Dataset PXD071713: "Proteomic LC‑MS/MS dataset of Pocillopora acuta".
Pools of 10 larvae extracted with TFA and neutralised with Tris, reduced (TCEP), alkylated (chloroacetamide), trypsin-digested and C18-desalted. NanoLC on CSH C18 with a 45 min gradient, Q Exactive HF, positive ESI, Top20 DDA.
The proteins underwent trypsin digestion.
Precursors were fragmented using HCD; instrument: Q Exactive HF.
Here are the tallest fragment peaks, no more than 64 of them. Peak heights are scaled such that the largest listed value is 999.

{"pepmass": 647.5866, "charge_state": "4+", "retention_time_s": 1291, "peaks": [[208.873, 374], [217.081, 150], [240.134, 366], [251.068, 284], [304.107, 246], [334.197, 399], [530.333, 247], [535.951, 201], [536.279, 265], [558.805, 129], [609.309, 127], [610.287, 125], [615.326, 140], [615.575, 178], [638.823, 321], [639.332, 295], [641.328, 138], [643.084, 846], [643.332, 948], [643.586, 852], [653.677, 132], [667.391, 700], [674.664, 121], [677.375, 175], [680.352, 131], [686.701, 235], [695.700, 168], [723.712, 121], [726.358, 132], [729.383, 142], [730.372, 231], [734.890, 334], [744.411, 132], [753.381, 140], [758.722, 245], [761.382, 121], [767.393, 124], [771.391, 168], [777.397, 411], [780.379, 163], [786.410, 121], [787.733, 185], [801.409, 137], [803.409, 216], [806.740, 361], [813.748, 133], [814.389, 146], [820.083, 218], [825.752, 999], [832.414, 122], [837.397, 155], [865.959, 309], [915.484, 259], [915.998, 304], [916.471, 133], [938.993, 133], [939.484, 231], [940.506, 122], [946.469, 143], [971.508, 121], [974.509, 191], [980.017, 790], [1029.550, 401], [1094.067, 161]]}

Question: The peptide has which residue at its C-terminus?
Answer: Arginine (R).

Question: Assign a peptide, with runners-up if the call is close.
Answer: EKGSTHAASLHDELTNTKHEILR
Assignment confidence: 99%

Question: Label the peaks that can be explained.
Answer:
240.134 b2-18
334.197 y5(2+)
530.333 y4
535.951 y13(3+)
615.326 y22(4+)
615.575 y22(4+) iso1
643.084 prec-18(4+)
643.332 prec-17(4+)
643.586 prec-17(4+) iso1
667.391 y5
677.375 y11(2+)
695.700 y18(3+)
729.383 y19(3+)
734.890 y12(2+)
767.393 b21(3+)
777.397 y21(3+)
780.379 b15-18(2+)
803.409 y13(2+)
820.083 y22(3+)
837.397 b16-18(2+)
938.993 y16(2+)
974.509 y17(2+)